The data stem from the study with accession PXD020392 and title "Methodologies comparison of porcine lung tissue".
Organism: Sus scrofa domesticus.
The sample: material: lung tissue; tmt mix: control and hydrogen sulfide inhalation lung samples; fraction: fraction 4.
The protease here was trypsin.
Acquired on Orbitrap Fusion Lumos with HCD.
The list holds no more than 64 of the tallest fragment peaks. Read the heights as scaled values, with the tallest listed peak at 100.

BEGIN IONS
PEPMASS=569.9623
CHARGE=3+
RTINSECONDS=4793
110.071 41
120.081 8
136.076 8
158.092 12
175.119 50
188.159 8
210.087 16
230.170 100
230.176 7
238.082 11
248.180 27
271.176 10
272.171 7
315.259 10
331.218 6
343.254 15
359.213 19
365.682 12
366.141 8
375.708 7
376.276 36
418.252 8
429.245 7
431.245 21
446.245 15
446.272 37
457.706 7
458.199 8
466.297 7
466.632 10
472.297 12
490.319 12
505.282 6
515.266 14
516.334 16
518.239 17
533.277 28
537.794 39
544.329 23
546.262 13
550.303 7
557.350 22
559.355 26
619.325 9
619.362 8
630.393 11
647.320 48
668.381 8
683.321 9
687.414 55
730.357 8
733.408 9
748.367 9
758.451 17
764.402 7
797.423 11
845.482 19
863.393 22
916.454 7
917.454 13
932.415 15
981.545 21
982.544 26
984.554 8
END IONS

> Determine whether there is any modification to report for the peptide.
Yes. Reportable: a TMT 6/10/11-plex tag on the N-terminus.

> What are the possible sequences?
* (tmt)-ESSNTDSAGALGTLR [confident]

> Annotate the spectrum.
y1-NH3 (158.092), y1 (175.119), cleaved tag (230.170), y2-NH3 (271.176), a1 (331.218), b1 (359.213), a2 (418.252), y4-NH3 (429.245), b2 (446.245), y4 (446.272), a3 (505.282), b3-H2O (515.266), b3 (533.277), y5 (559.355), a4 (619.325), y6 (630.393), b4 (647.320), y7 (687.414), b5-H2O (730.357), b5 (748.367), y8 (758.451), y9 (845.482), b6 (863.393), b7-H2O (932.415)

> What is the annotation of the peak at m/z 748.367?
The ion b5 accounts for m/z 748.367: the first 5 residues (ESSNT), charge 1+.